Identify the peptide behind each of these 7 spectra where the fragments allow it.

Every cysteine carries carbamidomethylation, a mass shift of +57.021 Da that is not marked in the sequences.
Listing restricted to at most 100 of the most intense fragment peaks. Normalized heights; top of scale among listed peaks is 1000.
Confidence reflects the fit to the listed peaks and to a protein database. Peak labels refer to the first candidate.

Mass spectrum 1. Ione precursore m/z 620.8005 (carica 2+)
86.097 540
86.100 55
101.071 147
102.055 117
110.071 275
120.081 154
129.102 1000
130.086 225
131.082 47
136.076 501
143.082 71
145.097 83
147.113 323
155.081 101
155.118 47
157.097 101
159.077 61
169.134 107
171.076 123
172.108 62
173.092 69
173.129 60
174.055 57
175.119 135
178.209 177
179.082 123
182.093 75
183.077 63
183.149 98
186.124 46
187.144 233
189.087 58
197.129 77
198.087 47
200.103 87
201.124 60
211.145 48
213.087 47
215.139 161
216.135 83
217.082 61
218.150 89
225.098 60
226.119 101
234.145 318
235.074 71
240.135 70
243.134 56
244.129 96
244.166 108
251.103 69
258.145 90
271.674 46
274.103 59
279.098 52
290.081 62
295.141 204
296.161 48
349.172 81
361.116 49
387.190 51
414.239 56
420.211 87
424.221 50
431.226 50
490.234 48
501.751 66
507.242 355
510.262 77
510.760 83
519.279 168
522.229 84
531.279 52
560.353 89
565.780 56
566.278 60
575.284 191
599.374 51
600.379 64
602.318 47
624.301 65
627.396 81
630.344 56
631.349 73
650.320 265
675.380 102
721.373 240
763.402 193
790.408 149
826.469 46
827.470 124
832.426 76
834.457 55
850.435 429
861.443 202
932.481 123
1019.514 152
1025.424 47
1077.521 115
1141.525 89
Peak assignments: 147.113 -> y1 +K, 218.150 -> y2 +A, 519.279 -> y5 +SDV, 650.320 -> y6 +M, 763.402 -> y7 +L, 850.435 -> y8 +S, 1141.525 -> y11 +GSM(ox), 157.097 -> b2 +VG, 244.129 -> b3 +S, 130.086 -> y1-NH3, 201.124 -> y2-NH3, 414.239 -> y4-H2O, 832.426 -> y8-H2O, 490.234 -> y9-H2O 2+, 1077.521 -> y11-CH4SO, 226.119 -> b3-H2O, 129.102 -> a2, 216.135 -> a3, 86.097 -> imm(L/I)
Match: VGSM(ox)SLMSDVAK
Confidence: 0.99
Modifications: oxidation on M4; Molecular formula: C50H89N13O19S2; Observed mass: 1239.586 Da

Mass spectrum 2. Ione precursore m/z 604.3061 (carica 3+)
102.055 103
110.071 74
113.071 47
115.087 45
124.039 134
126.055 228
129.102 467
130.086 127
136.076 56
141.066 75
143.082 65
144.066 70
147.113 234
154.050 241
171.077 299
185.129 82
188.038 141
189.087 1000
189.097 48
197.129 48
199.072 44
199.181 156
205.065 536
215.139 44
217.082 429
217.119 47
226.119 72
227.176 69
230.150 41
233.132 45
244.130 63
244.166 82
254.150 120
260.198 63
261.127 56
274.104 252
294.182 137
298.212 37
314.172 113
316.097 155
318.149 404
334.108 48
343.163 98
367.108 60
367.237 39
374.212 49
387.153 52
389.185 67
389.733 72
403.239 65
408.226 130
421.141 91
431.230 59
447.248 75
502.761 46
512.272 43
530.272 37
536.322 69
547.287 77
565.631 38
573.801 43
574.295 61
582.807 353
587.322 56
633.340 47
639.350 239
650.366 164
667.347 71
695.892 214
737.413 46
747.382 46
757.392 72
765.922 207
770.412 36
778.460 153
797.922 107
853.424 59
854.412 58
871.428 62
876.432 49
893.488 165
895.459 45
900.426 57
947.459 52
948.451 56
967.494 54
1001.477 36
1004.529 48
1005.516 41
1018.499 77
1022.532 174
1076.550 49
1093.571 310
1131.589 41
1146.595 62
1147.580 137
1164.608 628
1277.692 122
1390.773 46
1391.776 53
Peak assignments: 147.113 -> y1 +K, 294.182 -> y2 +F, 408.226 -> y3 +N, 536.322 -> y4 +K, 650.366 -> y5 +N, 778.460 -> y6 +K, 389.733 -> y6 2+, 893.488 -> y7 +D, 447.248 -> y7 2+, 1022.532 -> y8 +E, 1093.571 -> y9 +A, 547.287 -> y9 2+, 1164.608 -> y10 +A, 582.807 -> y10 2+, 1277.692 -> y11 +I, 639.350 -> y11 2+, 1390.773 -> y12 +L, 695.892 -> y12 2+, 797.922 -> y14 2+ +GM(ox), 217.082 -> b2 +SE, 274.104 -> b3 +G, 421.141 -> b4 +M(ox), 129.102 -> y1-H2O, 130.086 -> y1-NH3, 633.340 -> y5-NH3, 1004.529 -> y8-H2O, 502.761 -> y8-H2O 2+, 1076.550 -> y9-NH3, 1146.595 -> y10-H2O, 1147.580 -> y10-NH3, 573.801 -> y10-H2O 2+, 574.295 -> y10-NH3 2+, 765.922 -> y14-CH4SO 2+, 199.072 -> b2-H2O, 900.426 -> b9-H2O, 189.087 -> a2, 115.087 -> internal-AA-CO, 143.082 -> internal-AA, 185.129 -> internal-IA, 199.181 -> internal-LI-CO, 205.065 -> internal-GM(ox), 227.176 -> internal-LI, 233.132 -> internal-M(ox)L-CO, 244.130 -> internal-DK, 261.127 -> internal-M(ox)L, 298.212 -> internal-LIA, 316.097 -> internal-EGM(ox)-H2O, 318.149 -> internal-GM(ox)L, 334.108 -> internal-EGM(ox), 374.212 -> internal-M(ox)LI, 387.153 -> internal-AAED, 431.230 -> internal-GM(ox)LI, 102.055 -> imm(E), 1005.516 -> y8-H2O isotope, 1391.776 -> y12 isotope
Match: SEGM(ox)LIAAEDKNKNFK
Confidence: 0.99
Modifications: oxidation on M4; Molecular formula: C77H127N21O27S; Observed mass: 1809.896 Da

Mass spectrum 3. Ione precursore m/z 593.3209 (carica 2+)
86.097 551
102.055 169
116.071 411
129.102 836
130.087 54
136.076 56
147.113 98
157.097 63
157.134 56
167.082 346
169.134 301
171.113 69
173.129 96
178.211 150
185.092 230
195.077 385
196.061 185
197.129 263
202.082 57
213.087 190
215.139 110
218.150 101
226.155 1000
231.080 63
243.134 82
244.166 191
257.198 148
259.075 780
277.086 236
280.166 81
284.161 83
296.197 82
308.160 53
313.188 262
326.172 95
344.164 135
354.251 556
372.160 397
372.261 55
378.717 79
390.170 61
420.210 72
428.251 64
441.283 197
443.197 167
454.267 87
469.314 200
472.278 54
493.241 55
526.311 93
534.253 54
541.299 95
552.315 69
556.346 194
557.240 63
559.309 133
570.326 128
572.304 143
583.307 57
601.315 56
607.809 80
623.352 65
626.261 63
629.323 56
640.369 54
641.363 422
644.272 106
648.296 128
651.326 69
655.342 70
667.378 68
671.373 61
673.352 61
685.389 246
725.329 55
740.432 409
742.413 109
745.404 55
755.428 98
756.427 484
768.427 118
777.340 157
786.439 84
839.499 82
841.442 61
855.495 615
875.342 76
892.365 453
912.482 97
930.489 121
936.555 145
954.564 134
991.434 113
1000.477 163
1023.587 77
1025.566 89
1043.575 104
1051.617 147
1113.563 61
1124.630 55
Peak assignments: no assignments
Match: unknown
Observed mass: 1184.627 Da

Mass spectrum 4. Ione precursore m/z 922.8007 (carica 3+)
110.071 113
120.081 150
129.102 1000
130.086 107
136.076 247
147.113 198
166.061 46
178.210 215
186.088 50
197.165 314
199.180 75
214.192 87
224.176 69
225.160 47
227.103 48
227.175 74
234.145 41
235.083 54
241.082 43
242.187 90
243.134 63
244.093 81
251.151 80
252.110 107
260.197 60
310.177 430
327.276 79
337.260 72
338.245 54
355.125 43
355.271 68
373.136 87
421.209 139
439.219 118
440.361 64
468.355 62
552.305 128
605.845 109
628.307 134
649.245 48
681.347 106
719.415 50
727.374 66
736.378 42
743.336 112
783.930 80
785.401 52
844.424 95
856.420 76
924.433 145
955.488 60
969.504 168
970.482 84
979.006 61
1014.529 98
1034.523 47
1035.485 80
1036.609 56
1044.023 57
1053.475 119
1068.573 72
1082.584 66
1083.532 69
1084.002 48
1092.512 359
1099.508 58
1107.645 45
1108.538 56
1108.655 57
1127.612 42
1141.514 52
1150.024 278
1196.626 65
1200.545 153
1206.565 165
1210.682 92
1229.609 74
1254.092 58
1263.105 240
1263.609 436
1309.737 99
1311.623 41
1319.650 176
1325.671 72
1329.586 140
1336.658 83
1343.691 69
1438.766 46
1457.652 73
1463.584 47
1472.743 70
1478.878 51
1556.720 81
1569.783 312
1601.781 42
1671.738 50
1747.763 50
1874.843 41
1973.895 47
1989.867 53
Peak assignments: 147.113 -> y1 +K, 310.177 -> y2 +Y, 439.219 -> y3 +E, 552.305 -> y4 +L, 681.347 -> y5 +E, 924.433 -> y7 +NE, 1053.475 -> y8 +E, 1200.545 -> y9 +F, 1329.586 -> y10 +E, 1457.652 -> y11 +Q, 1556.720 -> y12 +V, 1671.738 -> y13 +D, 1035.485 -> y16 2+ +RIE, 1092.512 -> y17 2+ +N, 1150.024 -> y18 2+ +N(deam), 1206.565 -> y19 2+ +L, 1263.105 -> y20 2+ +L, 1319.650 -> y21 2+ +I, 242.187 -> b2 +KI, 355.271 -> b3 +L, 468.355 -> b4 +L, 1210.682 -> b10, 605.845 -> b10 2+, 719.415 -> b12 2+ +VQ, 783.930 -> b13 2+ +E, 979.006 -> b16 2+ +FEN, 129.102 -> y1-H2O, 130.086 -> y1-NH3, 421.209 -> y3-H2O, 1084.002 -> y17-NH3 2+, 1141.514 -> y18-NH3 2+, 1254.092 -> y20-H2O 2+, 224.176 -> b2-H2O, 225.160 -> b2-NH3, 337.260 -> b3-H2O, 338.245 -> b3-NH3, 1034.523 -> b17-H2O 2+, 214.192 -> a2, 327.276 -> a3, 440.361 -> a4, 199.180 -> internal-IL-CO, 227.175 -> internal-IL, 243.134 -> internal-IE, 244.093 -> internal-EN, 355.125 -> internal-ENE-H2O, 373.136 -> internal-ENE, 120.081 -> imm(F), 136.076 -> imm(Y), 1263.609 -> y20 2+ isotope
Match: KILLN(deam)NRIEDVQEFENEELEYK
Confidence: 0.85
Next best: KILLNN(deam)RIEDVQEFENEELEYK - 0.10
Too few site-determining ions to place the modification firmly.
Modifications: deamidation on N5; Molecular formula: C122H192N30O43; Observed mass: 2765.380 Da

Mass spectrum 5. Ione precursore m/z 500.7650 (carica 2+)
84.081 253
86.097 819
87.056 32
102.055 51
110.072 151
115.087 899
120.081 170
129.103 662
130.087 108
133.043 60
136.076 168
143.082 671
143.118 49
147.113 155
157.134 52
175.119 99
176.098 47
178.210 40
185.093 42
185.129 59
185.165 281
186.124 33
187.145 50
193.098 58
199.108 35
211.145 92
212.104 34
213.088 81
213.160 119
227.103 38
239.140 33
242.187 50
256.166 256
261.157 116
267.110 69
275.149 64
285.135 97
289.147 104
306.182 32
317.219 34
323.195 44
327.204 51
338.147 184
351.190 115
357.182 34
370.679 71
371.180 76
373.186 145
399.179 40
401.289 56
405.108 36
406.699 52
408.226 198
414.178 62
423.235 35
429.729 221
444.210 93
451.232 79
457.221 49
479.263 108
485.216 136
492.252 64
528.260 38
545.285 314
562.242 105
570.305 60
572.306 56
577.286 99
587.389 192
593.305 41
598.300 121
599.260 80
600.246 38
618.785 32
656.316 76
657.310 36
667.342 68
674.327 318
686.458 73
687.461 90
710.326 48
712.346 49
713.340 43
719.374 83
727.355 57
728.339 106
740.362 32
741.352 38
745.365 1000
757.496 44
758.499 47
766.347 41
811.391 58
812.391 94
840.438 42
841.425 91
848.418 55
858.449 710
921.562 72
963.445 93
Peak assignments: 147.113 -> y1 +K, 261.157 -> y2 +N, 408.226 -> y3 +F, 545.285 -> y4 +H, 674.327 -> y5 +E, 745.365 -> y6 +A, 373.186 -> y6 2+, 858.449 -> y7 +L, 429.729 -> y7 2+, 129.103 -> y1-H2O, 130.087 -> y1-NH3, 528.260 -> y4-NH3, 656.316 -> y5-H2O, 727.355 -> y6-H2O, 728.339 -> y6-NH3, 840.438 -> y7-H2O, 841.425 -> y7-NH3, 338.147 -> internal-AEH, 399.179 -> internal-HFN, 414.178 -> internal-EHF, 451.232 -> internal-LAEH, 485.216 -> internal-AEHF, 84.081 -> imm(K-NH3), 86.097 -> imm(L/I), 87.056 -> imm(N), 102.055 -> imm(E), 110.072 -> imm(H), 120.081 -> imm(F), 657.310 -> y5-H2O isotope
Match: (ac)-VLAEHFNK isolated at M+1
Confidence: 0.90
Modifications: acetylation on the N-terminus; Molecular formula: C46H70N12O13; Observed mass: 999.515 Da (M+1 peak)

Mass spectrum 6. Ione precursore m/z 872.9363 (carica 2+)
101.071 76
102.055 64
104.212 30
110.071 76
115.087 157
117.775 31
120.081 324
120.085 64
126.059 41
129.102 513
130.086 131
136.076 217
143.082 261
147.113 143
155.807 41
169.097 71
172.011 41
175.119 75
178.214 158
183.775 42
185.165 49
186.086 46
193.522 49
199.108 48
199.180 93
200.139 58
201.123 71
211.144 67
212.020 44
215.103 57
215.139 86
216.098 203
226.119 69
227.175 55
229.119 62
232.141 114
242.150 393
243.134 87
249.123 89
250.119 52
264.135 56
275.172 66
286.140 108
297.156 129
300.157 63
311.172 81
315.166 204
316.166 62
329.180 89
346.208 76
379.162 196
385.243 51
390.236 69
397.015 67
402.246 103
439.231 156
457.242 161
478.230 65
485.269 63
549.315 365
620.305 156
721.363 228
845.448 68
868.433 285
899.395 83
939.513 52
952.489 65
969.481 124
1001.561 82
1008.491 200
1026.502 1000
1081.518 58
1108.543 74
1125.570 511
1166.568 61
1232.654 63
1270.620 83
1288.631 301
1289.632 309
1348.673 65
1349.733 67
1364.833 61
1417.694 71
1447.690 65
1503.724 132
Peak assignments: 175.119 -> y1 +R, 232.141 -> y2 +G, 402.246 -> y4 +GL, 549.315 -> y5 +F, 721.363 -> y7 +GD, 868.433 -> y8 +F, 969.481 -> y9 +T, 1026.502 -> y10 +G, 1125.570 -> y11 +V, 1288.631 -> y12 +Y, 1081.518 -> b10, 1008.491 -> y10-H2O, 1108.543 -> y11-NH3, 1270.620 -> y12-H2O, 249.123 -> internal-TF, 120.081 -> imm(F), 136.076 -> imm(Y), 1289.632 -> y12 isotope
Match: (ac)-VVSQ(deam)YVGTFGDFGLGR
Confidence: 0.60
Next best: (ac)-VVSQYVGTFGDFGLGR isolated at M+1 - 0.30
The 1 Da shift has two readings: isotope or deamidation.
Observed mass: 1743.858 Da

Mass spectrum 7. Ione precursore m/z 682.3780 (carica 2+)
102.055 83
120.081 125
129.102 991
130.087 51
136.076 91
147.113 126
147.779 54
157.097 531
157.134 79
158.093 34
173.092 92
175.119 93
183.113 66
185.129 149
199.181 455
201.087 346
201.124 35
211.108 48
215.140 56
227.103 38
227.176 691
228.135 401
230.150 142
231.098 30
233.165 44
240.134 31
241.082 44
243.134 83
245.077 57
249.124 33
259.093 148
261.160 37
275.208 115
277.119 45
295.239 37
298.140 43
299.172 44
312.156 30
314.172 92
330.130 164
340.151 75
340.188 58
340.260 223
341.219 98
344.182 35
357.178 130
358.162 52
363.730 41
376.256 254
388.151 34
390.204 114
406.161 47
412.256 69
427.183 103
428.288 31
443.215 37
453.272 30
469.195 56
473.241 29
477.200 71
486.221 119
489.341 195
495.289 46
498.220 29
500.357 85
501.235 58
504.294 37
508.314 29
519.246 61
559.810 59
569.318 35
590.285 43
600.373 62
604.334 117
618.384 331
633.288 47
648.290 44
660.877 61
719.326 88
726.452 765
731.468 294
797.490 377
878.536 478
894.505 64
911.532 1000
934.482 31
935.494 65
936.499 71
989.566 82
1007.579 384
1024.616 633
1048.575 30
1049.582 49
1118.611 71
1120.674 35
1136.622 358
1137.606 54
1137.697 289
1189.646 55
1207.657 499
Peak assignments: 147.113 -> y1 +K, 275.208 -> y2 +K, 376.256 -> y3 +T, 489.341 -> y4 +I, 618.384 -> y5 +E, 731.468 -> y6 +I, 878.536 -> y7 +F, 1007.579 -> y8 +E, 504.294 -> y8 2+, 1136.622 -> y9 +E, 1207.657 -> y10 +A, 604.334 -> y10 2+, 129.102 -> y1-H2O, 130.087 -> y1-NH3, 600.373 -> y5-H2O, 989.566 -> y8-H2O, 495.289 -> y8-H2O 2+, 1118.611 -> y9-H2O, 559.810 -> y9-H2O 2+, 1189.646 -> y10-H2O, 330.130 -> internal-AEE, 344.182 -> internal-EIT, 388.151 -> internal-EEF-H2O, 390.204 -> internal-EFI, 406.161 -> internal-EEF, 477.200 -> internal-AEEF, 519.246 -> internal-EEFI, 102.055 -> imm(E), 120.081 -> imm(F)
Match: (ac)-IAEEFIEITKK isolated at M+1
Confidence: 0.99
Modifications: acetylation on the N-terminus; Molecular formula: C63H103N13O20; Observed mass: 1362.741 Da (M+1 peak)

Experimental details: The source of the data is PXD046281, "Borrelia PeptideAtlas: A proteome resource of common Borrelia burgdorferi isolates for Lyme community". organism=Borreliella burgdorferi.